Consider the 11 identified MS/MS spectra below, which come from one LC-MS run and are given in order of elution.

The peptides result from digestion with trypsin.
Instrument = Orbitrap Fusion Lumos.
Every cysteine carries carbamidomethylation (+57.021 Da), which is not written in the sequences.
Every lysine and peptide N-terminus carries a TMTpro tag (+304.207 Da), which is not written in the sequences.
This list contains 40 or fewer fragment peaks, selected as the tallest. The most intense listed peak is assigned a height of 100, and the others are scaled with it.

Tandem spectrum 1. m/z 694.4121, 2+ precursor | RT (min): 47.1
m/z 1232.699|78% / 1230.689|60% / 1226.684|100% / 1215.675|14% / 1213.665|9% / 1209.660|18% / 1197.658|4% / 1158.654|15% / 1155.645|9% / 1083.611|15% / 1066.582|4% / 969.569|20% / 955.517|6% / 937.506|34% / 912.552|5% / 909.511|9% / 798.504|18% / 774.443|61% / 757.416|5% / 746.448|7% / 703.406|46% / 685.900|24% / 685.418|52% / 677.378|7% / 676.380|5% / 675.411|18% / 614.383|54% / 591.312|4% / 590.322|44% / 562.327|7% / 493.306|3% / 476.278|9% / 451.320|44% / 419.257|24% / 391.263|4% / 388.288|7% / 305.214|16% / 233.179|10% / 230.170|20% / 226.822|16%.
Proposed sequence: NGNLAYK (confident, 99%)
Observed mass: 1386.810 Da
Assignments:
y1	451.320
y2	614.383
y3	685.418
y4	798.504
y5	912.552
y6	969.569
b1	419.257
b2	476.278
b3	590.322
b4	703.406
b5	774.443
b6	937.506
b5-NH3	757.416
a1	391.263
a3	562.327
a4	675.411
a5	746.448
a6	909.511
prec-NH3²⁺	685.900
cleaved tag	305.214

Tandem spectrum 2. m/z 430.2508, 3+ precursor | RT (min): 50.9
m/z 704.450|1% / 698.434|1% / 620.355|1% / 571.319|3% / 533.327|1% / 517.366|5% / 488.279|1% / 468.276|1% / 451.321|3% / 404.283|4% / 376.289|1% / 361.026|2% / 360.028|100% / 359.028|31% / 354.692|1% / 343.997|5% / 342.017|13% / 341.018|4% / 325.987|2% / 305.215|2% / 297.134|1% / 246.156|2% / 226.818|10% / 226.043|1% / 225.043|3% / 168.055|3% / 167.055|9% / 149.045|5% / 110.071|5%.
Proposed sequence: VLHM[+15.9949]LEAR (probable, 90%)
Observed mass: 1287.731 Da
Assignments:
y2	246.156
y4	488.279
b1	404.283
b2	517.366
y5-CH4SO	571.319
a1	376.289
imm. H	110.071
cleaved tag	305.215

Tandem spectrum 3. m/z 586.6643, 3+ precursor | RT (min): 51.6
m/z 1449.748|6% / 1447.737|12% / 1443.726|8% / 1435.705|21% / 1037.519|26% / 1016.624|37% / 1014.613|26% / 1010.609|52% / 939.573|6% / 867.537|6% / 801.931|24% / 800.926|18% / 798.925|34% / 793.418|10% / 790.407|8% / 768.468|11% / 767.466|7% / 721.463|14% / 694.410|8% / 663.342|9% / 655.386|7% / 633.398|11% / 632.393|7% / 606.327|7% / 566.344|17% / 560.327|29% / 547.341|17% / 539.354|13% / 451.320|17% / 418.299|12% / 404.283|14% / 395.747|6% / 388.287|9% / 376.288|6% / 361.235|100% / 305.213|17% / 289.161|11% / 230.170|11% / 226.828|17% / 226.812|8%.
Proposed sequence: LEFNNDNRK (confident, 99%)
Observed mass: 1756.971 Da
Assignments:
y1	451.320
y3	721.463
y3²⁺	361.235
y7²⁺	606.327
b1	418.299
b2	547.341
b3	694.410
b6	1037.519
cleaved tag	305.213

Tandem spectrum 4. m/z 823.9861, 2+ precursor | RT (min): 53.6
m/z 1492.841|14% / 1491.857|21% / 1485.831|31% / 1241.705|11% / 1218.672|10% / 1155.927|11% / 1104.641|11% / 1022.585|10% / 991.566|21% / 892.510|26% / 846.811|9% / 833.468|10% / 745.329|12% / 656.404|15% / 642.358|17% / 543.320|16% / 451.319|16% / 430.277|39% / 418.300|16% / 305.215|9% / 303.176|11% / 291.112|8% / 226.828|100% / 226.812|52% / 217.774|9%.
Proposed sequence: THIVHLPDAIAR (confident, 99%)
Observed mass: 1645.958 Da
Assignments:
y4	430.277
y6	642.358
y9	991.566
y10	1104.641
y11	1241.705
b2	543.320
b3	656.404
cleaved tag	305.215

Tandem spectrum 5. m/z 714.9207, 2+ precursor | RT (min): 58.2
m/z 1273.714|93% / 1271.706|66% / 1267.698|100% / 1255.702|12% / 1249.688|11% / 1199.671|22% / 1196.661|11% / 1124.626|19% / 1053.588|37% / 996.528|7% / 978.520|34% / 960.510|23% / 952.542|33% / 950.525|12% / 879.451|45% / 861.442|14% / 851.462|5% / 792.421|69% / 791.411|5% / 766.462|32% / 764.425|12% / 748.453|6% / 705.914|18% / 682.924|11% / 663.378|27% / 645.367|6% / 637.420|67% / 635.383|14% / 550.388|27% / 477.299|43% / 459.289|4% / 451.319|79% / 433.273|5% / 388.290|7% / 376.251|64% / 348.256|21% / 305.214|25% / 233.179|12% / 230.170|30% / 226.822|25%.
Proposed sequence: ATWESVK (confident, 99%)
Observed mass: 1427.827 Da
Assignments:
y1	451.319
y2	550.388
y3	637.420
y4	766.462
y5	952.542
y6	1053.588
b1	376.251
b2	477.299
b3	663.378
b4	792.421
b5	879.451
b6	978.520
y4-H2O	748.453
b2-H2O	459.289
b3-H2O	645.367
b5-H2O	861.442
b6-H2O	960.510
a1	348.256
a3	635.383
a4	764.425
a5	851.462
a6	950.525
prec-H2O²⁺	705.914
cleaved tag	305.214

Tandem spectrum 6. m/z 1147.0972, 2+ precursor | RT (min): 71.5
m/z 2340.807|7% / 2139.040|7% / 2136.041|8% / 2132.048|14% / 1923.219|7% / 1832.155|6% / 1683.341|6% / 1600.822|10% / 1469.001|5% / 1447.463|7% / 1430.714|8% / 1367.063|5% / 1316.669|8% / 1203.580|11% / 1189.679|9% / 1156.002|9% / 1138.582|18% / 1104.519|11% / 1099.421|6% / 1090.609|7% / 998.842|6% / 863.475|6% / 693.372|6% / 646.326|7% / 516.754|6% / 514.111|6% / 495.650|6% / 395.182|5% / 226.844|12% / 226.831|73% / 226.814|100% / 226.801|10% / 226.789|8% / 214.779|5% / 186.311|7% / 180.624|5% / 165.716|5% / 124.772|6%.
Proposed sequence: GTTEGINLVANSWGNSNVR (probable, 90%)
Observed mass: 2292.180 Da
Assignments:
y6	646.326
y10	1104.519
y11	1203.580
y12	1316.669
y13	1430.714
y15	1600.822
b4	693.372
b6	863.475
b8	1090.609
b9	1189.679
prec-NH3²⁺	1138.582

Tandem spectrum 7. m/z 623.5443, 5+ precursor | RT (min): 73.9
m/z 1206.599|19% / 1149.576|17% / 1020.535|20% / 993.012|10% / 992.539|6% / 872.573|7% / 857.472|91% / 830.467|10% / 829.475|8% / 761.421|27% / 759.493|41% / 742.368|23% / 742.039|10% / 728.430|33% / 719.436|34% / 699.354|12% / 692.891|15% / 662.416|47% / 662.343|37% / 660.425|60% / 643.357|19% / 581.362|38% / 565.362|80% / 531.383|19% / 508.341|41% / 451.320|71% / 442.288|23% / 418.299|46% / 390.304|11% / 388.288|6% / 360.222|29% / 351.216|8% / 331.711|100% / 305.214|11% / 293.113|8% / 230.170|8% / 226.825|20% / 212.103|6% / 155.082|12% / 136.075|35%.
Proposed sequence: ILEVLQEPDNHHVSAEDLYKR (confident, 99%)
Observed mass: 3112.685 Da
Assignments:
y4²⁺	442.288
y8²⁺	643.357
y9²⁺	692.891
y10²⁺	761.421
y14²⁺	993.012
y14³⁺	662.343
b1	418.299
b2	531.383
b3	660.425
b4	759.493
b5	872.573
a1	390.304
imm. Y	136.075
cleaved tag	305.214
Likely co-fragmented peptide: IYFEYEGPGGK/3 at m/z 623.34, with y1 451.320, y2 508.341, y3 565.362, b2 581.362, y4 662.416, y5 719.436, b3 728.430, b4 857.472, b5 1020.535, b6 1149.576, b7 1206.599

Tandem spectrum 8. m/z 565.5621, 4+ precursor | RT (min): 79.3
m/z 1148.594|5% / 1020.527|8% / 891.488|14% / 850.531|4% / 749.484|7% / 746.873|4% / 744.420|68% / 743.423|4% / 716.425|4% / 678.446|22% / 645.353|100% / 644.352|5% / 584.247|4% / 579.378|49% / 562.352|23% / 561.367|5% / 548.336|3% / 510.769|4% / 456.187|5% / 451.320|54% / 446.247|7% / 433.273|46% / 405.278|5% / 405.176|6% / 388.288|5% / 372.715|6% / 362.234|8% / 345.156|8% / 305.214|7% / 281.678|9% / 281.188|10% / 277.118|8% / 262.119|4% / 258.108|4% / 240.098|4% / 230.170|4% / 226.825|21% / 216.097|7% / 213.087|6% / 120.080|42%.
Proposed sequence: GAPDVFEQFNTAVQK (confident, 99%)
Observed mass: 2258.219 Da
Assignments:
y1	451.320
y2	579.378
y3	678.446
y4	749.484
y5	850.531
b1	362.234
b2	433.273
b4	645.353
b5	744.420
b6	891.488
b7	1020.527
b8	1148.594
y2-H2O	561.367
y2-NH3	562.352
y2-NH3²⁺	281.678
a2	405.278
a5	716.425
internal-PD	213.087
internal-NT	216.097
internal-EQ-H2O	240.098
internal-EQ	258.108
internal-FN	262.119
internal-FE	277.118
internal-FEQ	405.176
imm. F	120.080
cleaved tag	305.214

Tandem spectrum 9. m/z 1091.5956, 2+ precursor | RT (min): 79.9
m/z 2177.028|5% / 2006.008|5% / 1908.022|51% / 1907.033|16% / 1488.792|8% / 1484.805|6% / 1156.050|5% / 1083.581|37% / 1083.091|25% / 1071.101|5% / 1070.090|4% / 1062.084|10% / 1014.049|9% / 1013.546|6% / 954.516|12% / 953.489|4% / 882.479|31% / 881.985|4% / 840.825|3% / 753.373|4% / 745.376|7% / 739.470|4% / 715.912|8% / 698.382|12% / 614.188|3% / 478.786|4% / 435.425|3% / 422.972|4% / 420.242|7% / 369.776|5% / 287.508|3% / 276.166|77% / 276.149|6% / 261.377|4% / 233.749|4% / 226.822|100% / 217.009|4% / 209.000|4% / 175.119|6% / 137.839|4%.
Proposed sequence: DFGESLLVYRPPIDTR (probable, 90%)
Observed mass: 2181.177 Da
Assignments:
y1	175.119
y2	276.166
y6	698.382
y15²⁺	881.985
b1	420.242
b4	753.373
b6	953.489
b10	1484.805
b14	1907.033

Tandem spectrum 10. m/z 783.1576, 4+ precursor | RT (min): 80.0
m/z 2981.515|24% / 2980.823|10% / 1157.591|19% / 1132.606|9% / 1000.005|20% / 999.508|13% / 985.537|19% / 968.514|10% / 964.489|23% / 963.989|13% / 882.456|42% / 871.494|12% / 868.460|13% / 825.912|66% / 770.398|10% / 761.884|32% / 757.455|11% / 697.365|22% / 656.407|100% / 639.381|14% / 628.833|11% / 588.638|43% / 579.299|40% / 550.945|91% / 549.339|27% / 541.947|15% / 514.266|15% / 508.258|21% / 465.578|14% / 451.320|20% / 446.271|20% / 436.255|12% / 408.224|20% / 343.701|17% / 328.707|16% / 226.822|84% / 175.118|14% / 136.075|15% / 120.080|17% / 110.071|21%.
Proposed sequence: MLHEVQDVHEQLYAFNNTPIGTLR (confident, 99%)
Observed mass: 3128.601 Da
Assignments:
y1	175.118
y4	446.271
y6	656.407
y6²⁺	328.707
y7	757.455
y8	871.494
y9	985.537
y10	1132.606
b1	436.255
b2	549.339
b3²⁺	343.701
b4²⁺	408.224
b7	1157.591
b7²⁺	579.299
b8²⁺	628.833
b9²⁺	697.365
b10²⁺	761.884
b10³⁺	508.258
b11²⁺	825.912
b11³⁺	550.945
b12²⁺	882.456
b12³⁺	588.638
b13²⁺	963.989
b14²⁺	999.508
y6-NH3	639.381
y9-NH3	968.514
imm. H	110.071
imm. F	120.080
imm. Y	136.075
b13²⁺ iso1	964.489
b14²⁺ iso1	1000.005

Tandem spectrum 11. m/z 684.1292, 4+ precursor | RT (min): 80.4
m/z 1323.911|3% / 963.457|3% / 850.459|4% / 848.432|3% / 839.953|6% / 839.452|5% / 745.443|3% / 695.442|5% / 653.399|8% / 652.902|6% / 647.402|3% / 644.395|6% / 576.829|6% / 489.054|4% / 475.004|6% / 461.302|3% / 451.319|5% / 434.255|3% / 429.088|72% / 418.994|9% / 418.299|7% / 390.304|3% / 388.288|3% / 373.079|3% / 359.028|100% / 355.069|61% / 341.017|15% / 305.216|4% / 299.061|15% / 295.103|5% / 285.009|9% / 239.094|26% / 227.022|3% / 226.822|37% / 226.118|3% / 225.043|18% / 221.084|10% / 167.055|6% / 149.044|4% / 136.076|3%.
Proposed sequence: LPEMPKPQQLDTEMAQLR (probable, 90%)
Observed mass: 2732.488 Da
Assignments:
y7	848.432
y8	963.457
b1	418.299
b3	644.395
b6²⁺	652.902
a1	390.304
cleaved tag	305.216
b6²⁺ iso1	653.399